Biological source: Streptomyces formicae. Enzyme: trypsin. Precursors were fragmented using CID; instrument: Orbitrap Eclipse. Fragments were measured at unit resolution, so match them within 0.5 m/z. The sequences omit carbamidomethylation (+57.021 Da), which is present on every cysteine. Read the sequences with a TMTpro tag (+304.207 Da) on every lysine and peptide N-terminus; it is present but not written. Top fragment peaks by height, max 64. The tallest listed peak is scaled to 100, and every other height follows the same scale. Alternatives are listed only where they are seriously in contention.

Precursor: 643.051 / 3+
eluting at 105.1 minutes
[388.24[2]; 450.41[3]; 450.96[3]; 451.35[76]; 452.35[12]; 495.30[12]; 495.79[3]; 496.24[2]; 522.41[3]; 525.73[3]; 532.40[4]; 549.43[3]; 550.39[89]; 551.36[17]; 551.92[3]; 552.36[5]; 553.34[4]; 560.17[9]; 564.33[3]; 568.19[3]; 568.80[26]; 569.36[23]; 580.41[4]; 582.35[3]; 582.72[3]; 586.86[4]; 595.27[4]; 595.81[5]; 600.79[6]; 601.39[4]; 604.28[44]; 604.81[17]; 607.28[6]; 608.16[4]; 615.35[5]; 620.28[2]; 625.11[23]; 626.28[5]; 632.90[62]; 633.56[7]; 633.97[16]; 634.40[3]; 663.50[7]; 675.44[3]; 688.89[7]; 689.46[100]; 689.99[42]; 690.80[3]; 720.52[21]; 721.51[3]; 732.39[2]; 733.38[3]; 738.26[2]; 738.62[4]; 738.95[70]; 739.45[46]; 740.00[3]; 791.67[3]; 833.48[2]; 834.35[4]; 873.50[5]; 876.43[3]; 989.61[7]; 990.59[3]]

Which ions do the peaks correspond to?
- y(1) +K, 451.35
- y(2) +V, 550.39
- y(3) +I, 663.50
- y(4) +G, 720.52
- b(5), 876.43
- b(6) +I, 989.61
- b(6)(2+), 495.30
- b(7)(2+) +F, 568.80
- b(8)(2+) +A, 604.28
- b(9)(2+) +G, 632.90
- b(10)(2+) +I, 689.46
- b(11)(2+) +V, 738.95
- y(2)-18, 532.40
- y(1) iso1, 452.35
- y(2) iso1, 551.36
- y(4) iso1, 721.51
- b(6) iso1, 990.59

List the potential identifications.
EEIAEIFAGIVK, confident

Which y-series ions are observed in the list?
y1, y2, y3 and y4.

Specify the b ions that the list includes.
b5, b6, b7, b8, b9, b10 and b11.

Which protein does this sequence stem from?
ATP-dependent zinc metalloprotease FtsH (ftsH, A0A291QCN8), residues 593 to 604.